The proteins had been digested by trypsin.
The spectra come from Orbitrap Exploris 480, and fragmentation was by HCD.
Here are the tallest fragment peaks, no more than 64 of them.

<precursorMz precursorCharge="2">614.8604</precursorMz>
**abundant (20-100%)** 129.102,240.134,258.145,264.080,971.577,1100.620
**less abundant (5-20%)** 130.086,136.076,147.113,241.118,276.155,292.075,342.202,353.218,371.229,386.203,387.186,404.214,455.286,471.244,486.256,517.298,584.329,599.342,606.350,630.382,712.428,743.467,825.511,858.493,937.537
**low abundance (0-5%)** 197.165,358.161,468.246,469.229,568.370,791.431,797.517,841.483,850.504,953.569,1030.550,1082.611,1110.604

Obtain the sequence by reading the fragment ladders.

Precursor m/z 614.8604, charge 2+, neutral mass 1227.706 Da.

y series (read from the C-terminus; start 19.018, water plus a proton):
y1 147.113: +128.095 = K
y2 276.155: +129.042 = E
y3 404.214: +128.059 = Q
y4 517.298: +113.084 = L/I
y5 630.382: +113.084 = L/I
y6 743.467: +113.085 = L/I
y7 858.493: +115.026 = D
y8 971.577: +113.084 = L/I
y9 1100.620: +129.043 = E
Gap from the last y ion to MH+: 128.09 = K

In the b series, reading runs from the N-terminus and begins at a proton (1.007):
b2 258.145: +257.138 = a gap that could be E + K, or R + T
b3 371.229: +113.084 = L/I
b4 486.256: +115.027 = D
b5 599.342: +113.086 = L/I
b6 712.428: +113.086 = L/I
b7 825.511: +113.083 = L/I
b8 953.569: +128.058 = Q
b9 1082.611: +129.042 = E
Beyond the last b ion, up to the whole peptide (MH+, less water): 128.09 = K

Record: peptide KELDILLQEK, matched; mass 1227.707 Da, calculated. The masses do not tell L from I, so that choice is not read from the ladders.

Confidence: almost certain
Assignments: 129.10 is y1-H2O, 240.13 is b2-H2O, 971.58 is y8, 258.15 is b2, 1100.62 is y9, 147.11 is y1, 517.30 is y4, 858.49 is y7, 630.38 is y5, 387.19 is y3-NH3, 130.09 is y1-NH3, 342.20 is internal LDI, 743.47 is y6, 404.21 is y3, 276.16 is y2, 712.43 is b6, 386.20 is y3-H2O, 455.29 is internal LDIL, 599.34 is b5, 241.12 is b2-NH3, 486.26 is b4, 825.51 is b7, 371.23 is b3, 471.24 is internal ELDI, 606.35 is precursor-NH3 2+, 353.22 is b3-H2O, 1082.61 is b9, 358.16 is internal ELD, 953.57 is b8, 469.23 is b4-NH3, 468.25 is b4-H2O, 797.52 is a7